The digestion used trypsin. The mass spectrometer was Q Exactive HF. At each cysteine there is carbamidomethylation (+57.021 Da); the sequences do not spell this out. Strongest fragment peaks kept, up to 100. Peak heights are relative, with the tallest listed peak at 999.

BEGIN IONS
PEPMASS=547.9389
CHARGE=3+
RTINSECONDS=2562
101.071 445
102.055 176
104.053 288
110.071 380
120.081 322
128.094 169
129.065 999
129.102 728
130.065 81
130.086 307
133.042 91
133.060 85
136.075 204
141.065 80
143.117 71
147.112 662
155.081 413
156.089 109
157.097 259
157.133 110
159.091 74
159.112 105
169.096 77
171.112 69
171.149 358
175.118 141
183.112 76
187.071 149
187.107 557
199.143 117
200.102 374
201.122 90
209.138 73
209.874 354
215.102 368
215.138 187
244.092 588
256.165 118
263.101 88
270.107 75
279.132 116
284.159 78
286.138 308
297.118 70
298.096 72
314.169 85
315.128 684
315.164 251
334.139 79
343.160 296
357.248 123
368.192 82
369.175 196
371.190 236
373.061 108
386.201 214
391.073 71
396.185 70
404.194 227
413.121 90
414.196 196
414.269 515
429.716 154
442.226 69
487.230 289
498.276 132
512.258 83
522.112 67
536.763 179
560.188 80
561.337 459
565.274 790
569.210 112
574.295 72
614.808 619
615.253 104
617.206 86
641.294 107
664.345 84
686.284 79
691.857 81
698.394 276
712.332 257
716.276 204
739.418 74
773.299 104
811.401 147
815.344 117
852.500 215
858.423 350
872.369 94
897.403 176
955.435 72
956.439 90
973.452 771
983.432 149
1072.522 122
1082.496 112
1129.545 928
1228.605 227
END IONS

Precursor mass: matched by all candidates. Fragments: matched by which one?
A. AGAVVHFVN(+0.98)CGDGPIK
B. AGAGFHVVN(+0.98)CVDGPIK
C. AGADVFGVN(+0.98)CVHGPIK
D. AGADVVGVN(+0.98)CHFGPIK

AGADVVGVN(+0.98)CHFGPIK (D).

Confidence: 0.99
Explained peaks: 101.07: a2; 110.07: imm H; 120.08: imm F; 129.07: b2; 129.10: y1-H2O; 130.09: y1-NH3; 133.04: imm C(cam); 147.11: y1; 155.08: internal GP; 157.10: internal VG; 171.15: internal VV-CO; 187.07: internal AD; 187.11: internal DV-CO; 199.14: internal VV; 200.10: b3; 215.10: internal DV; 244.09: internal GAD; 256.17: internal VVG; 286.14: internal ADV; 297.12: b4-H2O; 298.10: internal CH; 314.17: internal DVV; 315.13: b4; 343.16: internal GADV; 357.25: y3; 371.19: internal DVVG; 386.20: a5; 396.19: b5-H2O; 413.12: internal N(+0.98)CH; 414.20: b5; 414.27: y4; 429.72: y7²⁺; 487.23: y8²⁺; 536.76: y9²⁺; 560.19: internal N(+0.98)CHF; 561.34: y5; 565.27: y10²⁺; 614.81: y11²⁺; 664.35: y12²⁺; 698.39: y6; 858.42: y7; 973.45: y8; 1072.52: y9; 1129.55: y10; 1228.61: y11